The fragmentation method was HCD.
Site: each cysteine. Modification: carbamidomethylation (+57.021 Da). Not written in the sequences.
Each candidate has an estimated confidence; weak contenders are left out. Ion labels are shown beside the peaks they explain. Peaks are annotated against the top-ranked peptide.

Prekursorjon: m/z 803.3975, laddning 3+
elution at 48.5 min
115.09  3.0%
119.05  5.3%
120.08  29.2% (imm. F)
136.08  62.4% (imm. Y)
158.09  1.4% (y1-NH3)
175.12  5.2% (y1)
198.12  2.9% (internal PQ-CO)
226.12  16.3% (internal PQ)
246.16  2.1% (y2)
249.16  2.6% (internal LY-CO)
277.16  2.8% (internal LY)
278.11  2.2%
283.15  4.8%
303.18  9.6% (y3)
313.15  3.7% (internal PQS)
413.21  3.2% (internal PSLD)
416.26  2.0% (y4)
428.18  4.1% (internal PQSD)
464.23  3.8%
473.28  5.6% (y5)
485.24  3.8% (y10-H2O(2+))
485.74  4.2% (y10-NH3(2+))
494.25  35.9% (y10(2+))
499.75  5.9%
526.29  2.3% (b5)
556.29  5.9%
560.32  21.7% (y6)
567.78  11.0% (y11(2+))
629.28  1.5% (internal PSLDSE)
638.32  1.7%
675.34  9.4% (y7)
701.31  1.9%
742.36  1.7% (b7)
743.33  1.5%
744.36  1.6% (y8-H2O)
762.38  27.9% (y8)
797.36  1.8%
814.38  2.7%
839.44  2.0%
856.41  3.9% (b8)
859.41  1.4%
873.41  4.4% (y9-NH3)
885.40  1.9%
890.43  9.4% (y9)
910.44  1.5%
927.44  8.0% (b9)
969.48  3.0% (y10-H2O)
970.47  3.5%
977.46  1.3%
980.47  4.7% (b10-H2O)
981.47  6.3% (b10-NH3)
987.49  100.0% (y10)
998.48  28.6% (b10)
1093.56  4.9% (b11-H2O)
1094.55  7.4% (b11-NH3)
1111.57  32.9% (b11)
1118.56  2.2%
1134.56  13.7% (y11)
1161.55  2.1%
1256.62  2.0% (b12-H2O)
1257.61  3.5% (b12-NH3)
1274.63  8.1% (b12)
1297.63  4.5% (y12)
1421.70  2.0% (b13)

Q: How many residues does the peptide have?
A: 23 amino acid residues.

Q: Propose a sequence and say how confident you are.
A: LPSLDSENAALYFPQSDSGLGAR [99%]

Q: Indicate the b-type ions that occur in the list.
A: b5, b7, b8, b9, b10, b11, b12 and b13.

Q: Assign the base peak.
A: m/z 987.49 represents y10, namely the last 10 residues (PQSDSGLGAR), charge 1+.